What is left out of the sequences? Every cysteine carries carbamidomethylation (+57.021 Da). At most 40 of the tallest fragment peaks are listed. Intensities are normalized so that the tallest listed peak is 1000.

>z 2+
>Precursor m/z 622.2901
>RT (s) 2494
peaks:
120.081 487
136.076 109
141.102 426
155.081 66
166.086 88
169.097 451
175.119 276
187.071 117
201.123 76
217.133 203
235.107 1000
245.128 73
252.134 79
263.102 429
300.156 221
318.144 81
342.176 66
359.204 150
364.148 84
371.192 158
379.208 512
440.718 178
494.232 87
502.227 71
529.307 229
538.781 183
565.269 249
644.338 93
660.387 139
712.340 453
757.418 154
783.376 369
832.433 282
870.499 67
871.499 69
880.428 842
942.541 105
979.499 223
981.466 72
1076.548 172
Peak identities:
* 120.081 = F immonium
* 141.102 = PA-CO internal
* 169.097 = PA internal
* 175.119 = y1
* 235.107 = a2
* 263.102 = b2
* 364.148 = b3
* 379.208 = y3
* 440.718 = y8²⁺
* 494.232 = y4
* 502.227 = PAFAD internal
* 565.269 = y5
* 712.340 = y6
* 783.376 = y7
* 880.428 = y8
* 981.466 = y9
Top hit: DFTPAFADFGR (confidence 99%)
PTMs: none
Elemental formula: C58H78N14O17
Backbone bonds with an ion: 8 of 10
Taxon: Homo sapiens
Observed mass: 1242.566 Da
Probably mixed in: DAIAILDGIPSR/2 at m/z 620.85, with b2 187.071, b3 300.156, y3 359.204, b4 371.192, y5 529.307, y6 644.338, y7 757.418, y8 870.499

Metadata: This sample is of Homo sapiens origin. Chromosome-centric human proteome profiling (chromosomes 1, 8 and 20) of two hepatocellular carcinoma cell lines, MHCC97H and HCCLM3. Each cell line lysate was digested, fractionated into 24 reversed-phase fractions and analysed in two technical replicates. Recorded for this sample: run type: fraction series; strain: MHCC97H; material: cells; health: hepatocellular carcinoma; method: Q Exactive, data-dependent LC-MS/MS. Precursor fragmentation: HCD.